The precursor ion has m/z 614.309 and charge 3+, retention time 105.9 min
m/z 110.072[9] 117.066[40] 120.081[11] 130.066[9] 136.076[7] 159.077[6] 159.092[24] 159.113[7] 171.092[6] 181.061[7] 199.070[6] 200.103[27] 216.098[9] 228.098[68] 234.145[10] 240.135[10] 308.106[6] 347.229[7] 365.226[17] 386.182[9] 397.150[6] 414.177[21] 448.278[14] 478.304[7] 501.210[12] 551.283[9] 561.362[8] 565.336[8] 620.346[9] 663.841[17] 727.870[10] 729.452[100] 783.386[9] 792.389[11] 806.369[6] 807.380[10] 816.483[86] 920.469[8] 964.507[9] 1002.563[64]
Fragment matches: 620.346 [y5], 964.507 [y8 +NMV], 551.283 [y9++ +H], 663.841 [y11++ +PQ], 727.870 [y13++ +GA], 792.389 [y14++ +E], 159.077 [b2 +AS], 783.386 [y14-H2O++], 240.135 [b3-H2O], 110.072 [H immonium], 120.081 [F immonium]
ID: ASVEGAPQHNMVGLFQR (probable, 90%)
Calculated monoisotopic mass: 1839.9050 Da
Share of listed intensity explained: 15%
Bond coverage: 7 of 16
Organism: Gallus gallus
Precursor neutral mass: 1839.905 Da
Termini: one end was not made by the enzyme
Residues whose order the peaks leave open: A1-S2, G5-A6, P7-Q8, N10-V12, G13-R17

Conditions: Recorded for this sample: organism: Gallus gallus; fraction: high-pH fraction 7. Digest: trypsin. The measurements used Q Exactive as the mass spectrometer and HCD for fragmentation.